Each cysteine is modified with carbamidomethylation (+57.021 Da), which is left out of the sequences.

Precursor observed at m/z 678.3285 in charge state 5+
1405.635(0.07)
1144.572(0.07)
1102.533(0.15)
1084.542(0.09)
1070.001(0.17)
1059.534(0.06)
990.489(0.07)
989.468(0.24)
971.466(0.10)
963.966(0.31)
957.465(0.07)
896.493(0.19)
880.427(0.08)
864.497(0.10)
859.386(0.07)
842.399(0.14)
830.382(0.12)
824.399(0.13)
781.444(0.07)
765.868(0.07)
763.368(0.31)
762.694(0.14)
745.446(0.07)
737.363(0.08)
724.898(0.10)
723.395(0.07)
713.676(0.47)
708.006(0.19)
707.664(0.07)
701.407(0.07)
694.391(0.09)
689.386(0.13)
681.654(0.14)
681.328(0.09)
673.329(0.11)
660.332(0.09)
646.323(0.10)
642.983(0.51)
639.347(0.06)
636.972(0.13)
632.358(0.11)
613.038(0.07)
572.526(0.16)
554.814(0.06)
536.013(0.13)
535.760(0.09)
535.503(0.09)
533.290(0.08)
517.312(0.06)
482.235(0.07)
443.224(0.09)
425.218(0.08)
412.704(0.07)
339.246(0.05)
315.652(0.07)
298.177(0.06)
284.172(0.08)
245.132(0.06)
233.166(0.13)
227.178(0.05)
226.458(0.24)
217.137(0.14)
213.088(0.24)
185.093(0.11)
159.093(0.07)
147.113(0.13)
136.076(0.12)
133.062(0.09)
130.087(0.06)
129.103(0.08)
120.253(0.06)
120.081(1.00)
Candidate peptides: {"LGSGGAPGTGSFLFPDPAVEHEALTEAAHASEHK": "90%"}
Mods: none
Chemical formula: C149H223N41O50
Explained intensity: 51%
Backbone bonds with an ion: 11 of 33
Peak labels:
* 120.081 = immonium F
* 129.103 = y1-H2O
* 130.087 = y1-NH3
* 147.113 = y1
* 185.093 = internal PD-CO
* 213.088 = internal PD
* 284.172 = y2
* 425.218 = b6-H2O
* 443.224 = b6
* 482.235 = y4-H2O
* 642.983 = y18 3+
* 681.328 = y19 3+
* 713.676 = y20 3+
* 737.363 = b10-H2O
* 762.694 = y21 3+
* 765.868 = y14 2+
* 824.399 = b11-H2O
* 830.382 = y15 2+
* 842.399 = b11
* 963.966 = y18 2+
* 971.466 = b12-H2O
* 989.468 = b12
* 1070.001 = y20 2+
* 1084.542 = b13-H2O
* 1102.533 = b13

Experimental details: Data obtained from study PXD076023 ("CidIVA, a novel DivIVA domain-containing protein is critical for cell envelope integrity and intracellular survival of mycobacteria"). Experimental condition: organism: Mycobacterium smegmatis; material: cell lysate immunoprecipitate; treatment: anti-FLAG pull-down; time: 12 h growth. Proteins were proteolysed with trypsin. Fragmentation by HCD; spectra measured on orbitrap.